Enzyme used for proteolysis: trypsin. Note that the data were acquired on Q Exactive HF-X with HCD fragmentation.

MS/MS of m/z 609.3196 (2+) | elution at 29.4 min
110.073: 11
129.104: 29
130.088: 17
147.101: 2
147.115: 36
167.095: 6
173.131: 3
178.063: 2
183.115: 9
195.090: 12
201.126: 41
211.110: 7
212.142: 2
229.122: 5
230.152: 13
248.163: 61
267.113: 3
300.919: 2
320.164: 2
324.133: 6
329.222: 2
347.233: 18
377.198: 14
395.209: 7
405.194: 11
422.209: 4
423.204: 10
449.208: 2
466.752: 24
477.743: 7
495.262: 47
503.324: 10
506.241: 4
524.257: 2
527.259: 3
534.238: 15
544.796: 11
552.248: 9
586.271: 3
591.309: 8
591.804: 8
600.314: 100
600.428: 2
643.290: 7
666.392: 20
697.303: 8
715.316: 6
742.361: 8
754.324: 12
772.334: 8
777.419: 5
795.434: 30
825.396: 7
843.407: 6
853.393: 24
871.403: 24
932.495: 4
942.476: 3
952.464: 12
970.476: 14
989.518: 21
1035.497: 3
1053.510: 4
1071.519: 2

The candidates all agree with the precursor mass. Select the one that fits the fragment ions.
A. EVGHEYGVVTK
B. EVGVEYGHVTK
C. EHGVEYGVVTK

A fits best. Matches among the b and y ions: 19 for A, 12 for B and 16 for C.

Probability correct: 99%
What each peak is: 600.314 -> prec-18^2+; 248.163 -> y2; 495.262 -> y9^2+; 201.126 -> a2; 147.115 -> y1; 795.434 -> y7; 129.104 -> y1-18; 466.752 -> y8^2+; 853.393 -> b8-18; 871.403 -> b8; 989.518 -> y9; 666.392 -> y6; 347.233 -> y3; 130.088 -> y1-17; 534.238 -> b5-18; 970.476 -> b9; 230.152 -> y2-18; 195.090 -> int(GH); 754.324 -> b7-18; 952.464 -> b9-18; 405.194 -> b4-18; 544.796 -> y10^2+; 110.073 -> immonium H; 423.204 -> b4; 503.324 -> y5; 552.248 -> b5; 772.334 -> b7; 697.303 -> b6-18; 211.110 -> b2-18; 395.209 -> a4; 167.095 -> int(GH-28); 324.133 -> int(GHE); 843.407 -> a8; 715.316 -> b6; 229.122 -> b2; 777.419 -> y7-18; 932.495 -> y8; 1053.510 -> b10-18; 527.259 -> b10-18^2+; 267.113 -> int(HE); 942.476 -> a9; 1071.519 -> b10; 449.208 -> int(EYGV); 524.257 -> a5; 329.222 -> y3-18; 320.164 -> int(YGV)